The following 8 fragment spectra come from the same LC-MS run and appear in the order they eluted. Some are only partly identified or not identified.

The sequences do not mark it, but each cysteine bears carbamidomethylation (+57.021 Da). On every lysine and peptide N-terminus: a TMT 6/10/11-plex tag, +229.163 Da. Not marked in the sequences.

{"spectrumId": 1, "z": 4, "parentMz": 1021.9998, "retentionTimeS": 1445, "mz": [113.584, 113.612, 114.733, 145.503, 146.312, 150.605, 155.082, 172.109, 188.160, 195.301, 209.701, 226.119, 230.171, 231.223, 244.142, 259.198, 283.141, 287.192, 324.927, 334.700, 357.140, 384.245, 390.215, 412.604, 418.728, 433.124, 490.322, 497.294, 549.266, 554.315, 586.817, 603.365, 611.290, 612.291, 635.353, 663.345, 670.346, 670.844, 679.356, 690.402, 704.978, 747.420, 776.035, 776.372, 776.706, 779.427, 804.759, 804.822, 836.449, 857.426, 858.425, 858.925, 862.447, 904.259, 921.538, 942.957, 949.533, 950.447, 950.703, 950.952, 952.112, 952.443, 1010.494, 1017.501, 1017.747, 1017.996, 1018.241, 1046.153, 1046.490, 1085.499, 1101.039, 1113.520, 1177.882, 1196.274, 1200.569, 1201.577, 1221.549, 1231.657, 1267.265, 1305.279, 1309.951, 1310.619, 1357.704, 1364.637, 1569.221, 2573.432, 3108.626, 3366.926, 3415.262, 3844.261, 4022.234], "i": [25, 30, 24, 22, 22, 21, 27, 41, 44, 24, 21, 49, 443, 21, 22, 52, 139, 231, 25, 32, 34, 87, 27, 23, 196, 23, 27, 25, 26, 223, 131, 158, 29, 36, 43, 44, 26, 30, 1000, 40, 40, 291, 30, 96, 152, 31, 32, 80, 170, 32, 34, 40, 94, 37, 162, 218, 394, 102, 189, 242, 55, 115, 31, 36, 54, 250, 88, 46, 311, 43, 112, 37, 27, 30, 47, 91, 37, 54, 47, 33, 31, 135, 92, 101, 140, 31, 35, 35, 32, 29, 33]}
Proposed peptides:
* GPP(ox)GPQGLPGQP(ox)GTAGEP(ox)GRDGNPGSDGQPGRDGSP(ox)GGK [35%]
Ion assignments: {"155.082": "int. GP", "226.119": "int. PQ", "230.171": "whole tag", "259.198": "a1", "283.141": "int. GPQ", "287.192": "b1", "357.140": "int. GEP(ox)G", "384.245": "b2", "490.322": "y3", "497.294": "b3", "554.315": "b4", "586.817": "y10 2+", "603.365": "y4", "670.346": "y12-H2O 2+", "670.844": "y12-NH3 2+", "679.356": "y12 2+", "690.402": "y5", "747.420": "y6", "776.035": "y22 3+", "779.427": "b6", "836.449": "b7", "857.426": "y16 2+", "862.447": "y7", "921.538": "a8", "942.957": "y18 2+", "949.533": "b8", "950.447": "y38 4+", "950.703": "y38 4+ isotope", "950.952": "y38 4+ 2nd isotope", "952.112": "y28 3+", "952.443": "y28 3+ isotope", "1017.501": "precursor-H2O 4+", "1017.747": "precursor-NH3 4+", "1017.996": "precursor-NH3 4+ isotope", "1018.241": "precursor-NH3 4+ 2nd isotope", "1046.153": "y31 3+", "1101.039": "b21 2+", "1113.520": "b33 3+", "1177.882": "y35 3+", "1231.657": "b11", "1357.704": "y12", "1364.637": "b27 2+"}

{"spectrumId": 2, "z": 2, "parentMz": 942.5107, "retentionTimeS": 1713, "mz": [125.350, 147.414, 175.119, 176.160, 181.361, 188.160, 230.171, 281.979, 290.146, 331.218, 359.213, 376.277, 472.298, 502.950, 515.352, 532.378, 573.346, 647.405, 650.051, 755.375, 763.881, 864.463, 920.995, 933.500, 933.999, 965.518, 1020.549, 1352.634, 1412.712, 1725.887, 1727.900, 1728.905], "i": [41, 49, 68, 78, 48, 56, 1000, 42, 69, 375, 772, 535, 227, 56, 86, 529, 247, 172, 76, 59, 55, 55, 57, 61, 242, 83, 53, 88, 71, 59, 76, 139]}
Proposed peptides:
* ELTYQTE(me)EDRK [45%]
* ELTYQTEE(me)DRK [45%]
Ion assignments for the leading candidate: {"230.171": "whole tag", "331.218": "a1", "359.213": "b1", "376.277": "y1", "472.298": "b2", "515.352": "y2-NH3", "532.378": "y2", "573.346": "b3", "647.405": "y3", "864.463": "b5", "933.500": "precursor-H2O 2+", "933.999": "precursor-NH3 2+", "965.518": "b6", "1020.549": "y6", "1352.634": "b9", "1412.712": "y9"}

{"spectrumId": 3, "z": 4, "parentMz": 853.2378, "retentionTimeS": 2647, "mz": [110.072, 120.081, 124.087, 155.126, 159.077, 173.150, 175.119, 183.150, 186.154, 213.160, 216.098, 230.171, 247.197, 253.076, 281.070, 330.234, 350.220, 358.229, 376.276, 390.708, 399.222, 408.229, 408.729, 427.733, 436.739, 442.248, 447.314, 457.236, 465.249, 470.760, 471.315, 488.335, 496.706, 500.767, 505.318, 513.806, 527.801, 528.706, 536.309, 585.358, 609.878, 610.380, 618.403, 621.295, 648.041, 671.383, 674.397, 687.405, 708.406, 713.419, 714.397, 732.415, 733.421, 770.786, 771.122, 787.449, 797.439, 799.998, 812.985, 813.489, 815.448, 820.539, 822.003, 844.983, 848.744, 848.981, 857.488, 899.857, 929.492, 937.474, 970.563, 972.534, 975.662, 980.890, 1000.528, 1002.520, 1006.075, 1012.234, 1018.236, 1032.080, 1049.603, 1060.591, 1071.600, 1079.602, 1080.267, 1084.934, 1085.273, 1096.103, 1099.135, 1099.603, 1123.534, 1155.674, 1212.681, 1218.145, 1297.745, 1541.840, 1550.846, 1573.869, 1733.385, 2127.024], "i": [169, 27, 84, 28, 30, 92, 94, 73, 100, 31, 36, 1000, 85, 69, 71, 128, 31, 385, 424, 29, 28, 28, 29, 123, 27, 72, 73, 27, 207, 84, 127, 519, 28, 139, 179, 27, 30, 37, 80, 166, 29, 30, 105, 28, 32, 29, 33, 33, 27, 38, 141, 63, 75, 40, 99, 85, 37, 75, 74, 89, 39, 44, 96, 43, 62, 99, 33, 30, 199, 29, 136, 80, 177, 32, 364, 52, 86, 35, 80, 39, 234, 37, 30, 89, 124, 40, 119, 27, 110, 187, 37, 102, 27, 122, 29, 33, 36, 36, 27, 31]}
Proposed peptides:
* QLNETGGAVLVSAPIRPEEQDKLEK via the M+1 peak [99%]
Molecular formula: C141[13C]12H257N36[15N]3O47
Ion assignments: {"159.077": "int. TG", "213.160": "int. VL", "216.098": "int. TGG", "230.171": "whole tag", "330.234": "a1", "358.229": "b1", "376.276": "y1", "471.315": "b2", "488.335": "y4 2+", "505.318": "y2", "585.358": "b3", "609.878": "y6 2+", "610.380": "y6 2+ isotope", "618.403": "y3", "674.397": "y7 2+", "714.397": "b4", "770.786": "y16 3+", "771.122": "y16 3+ isotope", "787.449": "y9 2+", "797.439": "b5-H2O", "815.448": "b5", "929.492": "b7", "970.563": "y12 2+", "972.534": "a8", "975.662": "y4", "1000.528": "b8", "1006.075": "y13 2+", "1049.603": "y14 2+", "1071.600": "a9", "1096.103": "b19 2+", "1099.135": "y15 2+", "1099.603": "b9", "1155.674": "y16 2+", "1212.681": "b10", "1297.745": "y20 2+", "1573.869": "y9"}

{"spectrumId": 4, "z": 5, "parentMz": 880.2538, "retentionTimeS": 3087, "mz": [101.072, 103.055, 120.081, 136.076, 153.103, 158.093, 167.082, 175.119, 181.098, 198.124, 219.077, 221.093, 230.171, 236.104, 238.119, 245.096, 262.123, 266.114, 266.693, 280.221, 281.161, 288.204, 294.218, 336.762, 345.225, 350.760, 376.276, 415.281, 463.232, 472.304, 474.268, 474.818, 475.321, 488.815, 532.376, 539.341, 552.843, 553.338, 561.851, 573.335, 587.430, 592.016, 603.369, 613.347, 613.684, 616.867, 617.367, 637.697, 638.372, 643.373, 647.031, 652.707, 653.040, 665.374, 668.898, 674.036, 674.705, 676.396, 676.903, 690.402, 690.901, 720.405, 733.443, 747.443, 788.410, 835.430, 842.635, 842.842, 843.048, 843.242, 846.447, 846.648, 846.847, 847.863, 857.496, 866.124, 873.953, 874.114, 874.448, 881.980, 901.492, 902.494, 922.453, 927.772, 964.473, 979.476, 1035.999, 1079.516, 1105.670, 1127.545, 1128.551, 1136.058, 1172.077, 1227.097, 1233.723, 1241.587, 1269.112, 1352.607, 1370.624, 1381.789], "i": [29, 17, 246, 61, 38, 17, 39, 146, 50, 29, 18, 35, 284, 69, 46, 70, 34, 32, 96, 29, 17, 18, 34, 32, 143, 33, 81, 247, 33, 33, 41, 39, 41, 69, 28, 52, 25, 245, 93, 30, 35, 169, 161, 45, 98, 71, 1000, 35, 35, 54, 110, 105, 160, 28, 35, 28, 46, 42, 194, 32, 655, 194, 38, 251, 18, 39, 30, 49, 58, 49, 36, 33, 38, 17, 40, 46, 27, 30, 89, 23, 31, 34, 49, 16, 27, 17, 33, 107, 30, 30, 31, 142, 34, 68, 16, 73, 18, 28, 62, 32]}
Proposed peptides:
* M(ox)MDFETFLPMLQHISKNKDTGTYEDFVEGLR via the M+1 peak [65%]
* MM(ox)DFETFLPMLQHISKNKDTGTYEDFVEGLR via the M+1 peak [15%]
* MMDFETFLPM(ox)LQHISKNKDTGTYEDFVEGLR via the M+1 peak [5%]
Ion assignments for the leading candidate: {"101.072": "immonium Q", "120.081": "immonium F", "136.076": "immonium Y", "158.093": "y1-NH3", "175.119": "y1", "230.171": "whole tag", "288.204": "y2", "345.225": "y3", "474.268": "y4", "573.335": "y5", "720.405": "y6", "835.430": "y7", "964.473": "y8", "1127.545": "y9", "1128.551": "y9 isotope"}

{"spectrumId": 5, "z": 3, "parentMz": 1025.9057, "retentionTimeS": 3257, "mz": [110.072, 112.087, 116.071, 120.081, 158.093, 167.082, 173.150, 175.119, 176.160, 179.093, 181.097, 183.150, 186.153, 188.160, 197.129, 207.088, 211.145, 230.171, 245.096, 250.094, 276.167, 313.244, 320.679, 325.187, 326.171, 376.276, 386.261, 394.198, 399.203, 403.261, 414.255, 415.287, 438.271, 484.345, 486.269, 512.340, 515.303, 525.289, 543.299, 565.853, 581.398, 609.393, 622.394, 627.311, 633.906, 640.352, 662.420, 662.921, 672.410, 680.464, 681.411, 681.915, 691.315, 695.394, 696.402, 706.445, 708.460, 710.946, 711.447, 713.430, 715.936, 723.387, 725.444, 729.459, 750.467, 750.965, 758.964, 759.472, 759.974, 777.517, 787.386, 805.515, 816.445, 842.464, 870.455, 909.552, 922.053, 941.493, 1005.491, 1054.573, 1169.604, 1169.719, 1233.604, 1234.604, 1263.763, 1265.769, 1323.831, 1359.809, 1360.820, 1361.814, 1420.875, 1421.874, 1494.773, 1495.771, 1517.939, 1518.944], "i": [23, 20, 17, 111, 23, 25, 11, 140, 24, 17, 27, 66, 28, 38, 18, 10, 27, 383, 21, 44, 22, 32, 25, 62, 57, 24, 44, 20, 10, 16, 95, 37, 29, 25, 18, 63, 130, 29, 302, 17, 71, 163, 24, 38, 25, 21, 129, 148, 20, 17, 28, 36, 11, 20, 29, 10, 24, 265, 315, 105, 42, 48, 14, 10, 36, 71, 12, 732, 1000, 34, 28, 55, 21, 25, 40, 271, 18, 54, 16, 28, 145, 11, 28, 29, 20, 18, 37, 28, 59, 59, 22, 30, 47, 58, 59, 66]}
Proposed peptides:
* PSEPM(ox)FALDPIDPPGKPVPLNITR [99%]
Molecular formula: C135[13C]8H229N31[15N]2O39S
Ion assignments: {"112.087": "immonium R-NH3", "120.081": "immonium F", "158.093": "y1-NH3", "175.119": "y1", "183.150": "int. PI-CO", "197.129": "int. PV", "211.145": "int. PI", "230.171": "whole tag", "245.096": "int. PM(ox)", "276.167": "y2", "325.187": "int. PLN", "326.171": "int. LDP", "386.261": "a2", "414.255": "b2", "415.287": "int. GK", "438.271": "int. PLNI", "486.269": "y4-NH3", "512.340": "int. PGK", "515.303": "a3", "525.289": "b3-H2O", "543.299": "b3", "609.393": "int. PPGK", "633.906": "y9 2+", "640.352": "b4", "662.420": "y10 2+", "662.921": "y10 2+ isotope", "691.315": "int. PM(ox)FALD", "696.402": "y6-NH3", "706.445": "int. PPGKP", "708.460": "int. PGKPV", "710.946": "y11 2+", "711.447": "y11 2+ isotope", "713.430": "y6", "723.387": "b5-CH4SO", "750.467": "y12-H2O 2+", "750.965": "y12-NH3 2+", "759.472": "y12 2+", "759.974": "y12 2+ isotope", "787.386": "b5", "805.515": "int. PPGKPV", "870.455": "b6-CH4SO", "909.552": "y8", "922.053": "y15 2+", "941.493": "b7-CH4SO", "1005.491": "b7", "1054.573": "b8-CH4SO", "1169.604": "b9-CH4SO", "1233.604": "b9", "1234.604": "b9 isotope", "1323.831": "y10", "1420.875": "y11", "1421.874": "y11 isotope", "1494.773": "b12-CH4SO", "1495.771": "b12-CH4SO isotope", "1517.939": "y12", "1518.944": "y12 isotope"}

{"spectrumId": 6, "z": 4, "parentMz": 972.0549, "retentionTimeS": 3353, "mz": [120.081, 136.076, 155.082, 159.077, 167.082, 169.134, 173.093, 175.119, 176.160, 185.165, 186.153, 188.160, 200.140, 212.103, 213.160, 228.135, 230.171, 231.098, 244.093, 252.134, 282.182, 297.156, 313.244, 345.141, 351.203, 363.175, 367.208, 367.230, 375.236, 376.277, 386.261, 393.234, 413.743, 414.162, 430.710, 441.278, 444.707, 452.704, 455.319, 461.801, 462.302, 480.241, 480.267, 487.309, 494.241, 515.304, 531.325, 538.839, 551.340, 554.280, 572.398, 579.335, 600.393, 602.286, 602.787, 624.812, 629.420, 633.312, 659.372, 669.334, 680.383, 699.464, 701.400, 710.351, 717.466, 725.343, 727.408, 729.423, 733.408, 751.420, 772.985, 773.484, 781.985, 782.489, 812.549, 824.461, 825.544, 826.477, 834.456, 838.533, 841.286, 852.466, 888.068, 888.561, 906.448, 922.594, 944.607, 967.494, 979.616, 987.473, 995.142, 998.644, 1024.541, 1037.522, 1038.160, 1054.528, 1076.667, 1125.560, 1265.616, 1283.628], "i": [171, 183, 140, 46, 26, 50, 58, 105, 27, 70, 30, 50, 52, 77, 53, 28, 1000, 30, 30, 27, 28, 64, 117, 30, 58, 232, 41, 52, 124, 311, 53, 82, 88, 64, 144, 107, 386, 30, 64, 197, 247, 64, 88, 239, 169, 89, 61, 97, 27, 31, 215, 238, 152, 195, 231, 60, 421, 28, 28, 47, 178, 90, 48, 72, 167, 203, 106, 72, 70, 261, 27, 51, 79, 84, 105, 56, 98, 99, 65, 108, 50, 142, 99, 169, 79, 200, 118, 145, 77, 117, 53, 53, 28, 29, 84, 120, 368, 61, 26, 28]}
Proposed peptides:
* YSVTATN(deam)SAGTATENLSVIVLEKPGPPVGPVK [99%]
Molecular formula: C166[13C]12H293N38[15N]3O54
Ion assignments: {"136.076": "immonium Y", "230.171": "whole tag", "252.134": "int. PGP", "345.141": "int. TEN", "351.203": "int. GPPV", "376.277": "y1", "393.234": "b1", "461.801": "y7 2+", "480.267": "b2", "538.839": "y9 2+", "551.340": "a3", "572.398": "y3", "579.335": "b3", "600.393": "int. LEK", "629.420": "y4", "680.383": "b4", "699.464": "int. VLEK", "717.466": "y10 2+", "733.408": "b5-H2O", "751.420": "b5", "772.985": "y11-H2O 2+", "781.985": "y11 2+", "782.489": "y11 2+ isotope", "825.544": "y6", "834.456": "b6-H2O", "838.533": "y12 2+", "852.466": "b6", "888.068": "y13 2+", "922.594": "y7", "944.607": "y14 2+", "967.494": "b7", "979.616": "y8", "1054.528": "b8", "1076.667": "y9", "1125.560": "b9", "1265.616": "b11-H2O", "1283.628": "b11"}

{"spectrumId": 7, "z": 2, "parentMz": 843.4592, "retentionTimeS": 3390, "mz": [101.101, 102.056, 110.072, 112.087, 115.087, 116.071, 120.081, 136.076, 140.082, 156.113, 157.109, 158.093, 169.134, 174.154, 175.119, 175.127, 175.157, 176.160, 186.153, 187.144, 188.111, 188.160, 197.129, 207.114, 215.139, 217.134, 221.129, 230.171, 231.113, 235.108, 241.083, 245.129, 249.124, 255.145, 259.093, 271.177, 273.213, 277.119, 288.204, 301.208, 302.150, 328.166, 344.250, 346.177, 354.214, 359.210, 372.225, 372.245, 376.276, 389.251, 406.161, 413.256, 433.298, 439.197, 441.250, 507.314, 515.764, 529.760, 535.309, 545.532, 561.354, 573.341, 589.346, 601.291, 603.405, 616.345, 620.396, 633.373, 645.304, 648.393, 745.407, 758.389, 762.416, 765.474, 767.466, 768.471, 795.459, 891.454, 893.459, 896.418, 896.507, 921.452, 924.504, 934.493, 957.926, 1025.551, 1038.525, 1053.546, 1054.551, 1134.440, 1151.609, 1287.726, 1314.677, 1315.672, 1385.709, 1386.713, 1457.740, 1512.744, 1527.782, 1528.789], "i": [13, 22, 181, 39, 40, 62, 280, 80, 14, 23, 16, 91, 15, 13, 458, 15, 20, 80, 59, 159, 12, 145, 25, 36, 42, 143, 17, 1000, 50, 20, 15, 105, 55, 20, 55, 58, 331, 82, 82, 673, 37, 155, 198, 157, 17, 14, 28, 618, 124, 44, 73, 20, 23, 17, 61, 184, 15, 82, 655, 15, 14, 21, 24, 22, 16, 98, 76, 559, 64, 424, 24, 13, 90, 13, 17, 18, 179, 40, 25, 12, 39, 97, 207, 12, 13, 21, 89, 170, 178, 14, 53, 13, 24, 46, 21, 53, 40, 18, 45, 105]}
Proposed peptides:
* AAYIFEEPFTIR [99%]
Molecular formula: C78[13C]4H121N16[15N]O21
Ion assignments: {"102.056": "immonium E", "112.087": "immonium R-NH3", "120.081": "immonium F", "136.076": "immonium Y", "157.109": "y1-H2O", "158.093": "y1-NH3", "175.119": "y1", "187.144": "int. TI-CO", "197.129": "int. TI-H2O", "207.114": "int. AY-CO", "215.139": "int. TI", "217.134": "int. PF-CO", "221.129": "int. FT-CO", "230.171": "whole tag", "231.113": "int. FT-H2O", "235.108": "int. AY", "241.083": "int. EE-H2O", "245.129": "int. PF", "249.124": "int. FT", "259.093": "int. EE", "271.177": "y2-NH3", "273.213": "a1", "277.119": "int. FE", "288.204": "y2", "301.208": "b1", "328.166": "int. PFT-H2O", "344.250": "a2", "346.177": "int. PFT", "372.225": "y3-NH3", "372.245": "b2", "389.251": "y3", "406.161": "int. FEE", "507.314": "a3", "535.309": "b3", "616.345": "y5-NH3", "620.396": "a4", "633.373": "y5", "648.393": "b4", "762.416": "y6", "767.466": "a5", "795.459": "b5", "891.454": "y7", "896.507": "a6", "924.504": "b6", "1025.551": "a7", "1038.525": "y8", "1053.546": "b7", "1054.551": "b7 isotope", "1151.609": "y9", "1314.677": "y10", "1385.709": "y11"}

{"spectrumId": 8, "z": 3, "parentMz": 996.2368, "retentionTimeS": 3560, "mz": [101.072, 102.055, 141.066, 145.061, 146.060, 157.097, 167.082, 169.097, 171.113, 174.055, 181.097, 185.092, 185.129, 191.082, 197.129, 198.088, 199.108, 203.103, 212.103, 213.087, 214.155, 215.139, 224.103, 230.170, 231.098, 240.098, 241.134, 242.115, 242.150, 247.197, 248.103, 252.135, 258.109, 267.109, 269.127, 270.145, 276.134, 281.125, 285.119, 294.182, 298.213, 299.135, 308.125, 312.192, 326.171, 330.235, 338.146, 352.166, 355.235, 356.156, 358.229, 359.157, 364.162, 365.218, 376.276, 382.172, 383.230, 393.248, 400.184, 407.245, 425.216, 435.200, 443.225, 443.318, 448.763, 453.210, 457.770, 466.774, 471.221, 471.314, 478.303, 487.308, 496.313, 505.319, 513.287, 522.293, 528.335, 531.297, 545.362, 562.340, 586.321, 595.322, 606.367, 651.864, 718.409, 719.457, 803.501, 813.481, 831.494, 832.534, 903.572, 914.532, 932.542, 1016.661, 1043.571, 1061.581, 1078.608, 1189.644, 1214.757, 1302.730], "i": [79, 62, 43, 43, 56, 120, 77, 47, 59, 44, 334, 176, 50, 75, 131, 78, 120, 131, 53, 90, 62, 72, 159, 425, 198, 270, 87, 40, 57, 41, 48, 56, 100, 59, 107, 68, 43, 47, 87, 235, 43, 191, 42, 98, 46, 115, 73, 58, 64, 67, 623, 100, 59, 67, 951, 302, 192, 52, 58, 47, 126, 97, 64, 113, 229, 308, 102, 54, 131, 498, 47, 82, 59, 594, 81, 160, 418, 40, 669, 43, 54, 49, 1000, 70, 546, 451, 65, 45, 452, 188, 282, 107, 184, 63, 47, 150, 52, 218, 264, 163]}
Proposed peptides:
* QIGW(kyn)LTEQLPSGGTAPTLALLTEK [90%]
Molecular formula: C129[13C]8H226N30[15N]2O41
Ion assignments: {"101.072": "immonium Q", "102.055": "immonium E", "145.061": "int. SG", "157.097": "int. PS-CO", "167.082": "int. PS-H2O", "169.097": "int. AP", "171.113": "int. IG", "181.097": "int. PT-H2O", "185.092": "int. PS", "185.129": "int. LA", "197.129": "int. LT-H2O", "199.108": "int. PT", "203.103": "int. TE-CO", "213.087": "int. TE-H2O", "214.155": "int. QL-CO", "215.139": "int. LT", "224.103": "int. PSG-H2O", "230.170": "whole tag", "231.098": "int. TE", "240.098": "int. EQ-H2O", "242.115": "int. PSG", "242.150": "int. QL", "248.103": "int. GW(kyn)", "252.135": "int. TAP-H2O", "258.109": "int. EQ", "270.145": "int. TAP", "294.182": "int. PTL-H2O", "298.213": "int. LAL", "299.135": "int. PSGG", "312.192": "int. PTL", "330.235": "a1", "358.229": "b1", "359.157": "int. TEQ", "376.276": "y1", "383.230": "int. APTL", "400.184": "int. PSGGT", "443.318": "a2", "471.221": "int. PSGGTA", "471.314": "b2", "487.308": "y2-H2O", "496.313": "int. PTLAL", "505.319": "y2", "528.335": "b3", "606.367": "y3", "718.409": "b4", "719.457": "y4", "803.501": "a5", "813.481": "b5-H2O", "831.494": "b5", "832.534": "y5", "903.572": "y6", "914.532": "b6-H2O", "932.542": "b6", "1016.661": "y7", "1043.571": "b7-H2O", "1061.581": "b7", "1078.608": "y19 2+", "1189.644": "b8", "1214.757": "y9", "1302.730": "b9"}

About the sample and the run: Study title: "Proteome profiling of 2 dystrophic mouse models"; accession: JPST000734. The sample originates from Mus musculus. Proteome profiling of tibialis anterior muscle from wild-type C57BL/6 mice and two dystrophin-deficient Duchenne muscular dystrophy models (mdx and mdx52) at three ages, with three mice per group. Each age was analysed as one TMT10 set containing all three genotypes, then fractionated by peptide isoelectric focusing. The sample: strain: C57BL/6 background; material: tibialis anterior muscle; health: mixed: healthy and Duchenne muscular dystrophy models; time: 80 weeks of age; multiplexed genotypes: wild type, mdx, mdx52 (3 mice each); fraction: IEF fraction 56. For digestion, trypsin was used. Instrument: Q Exactive, HCD.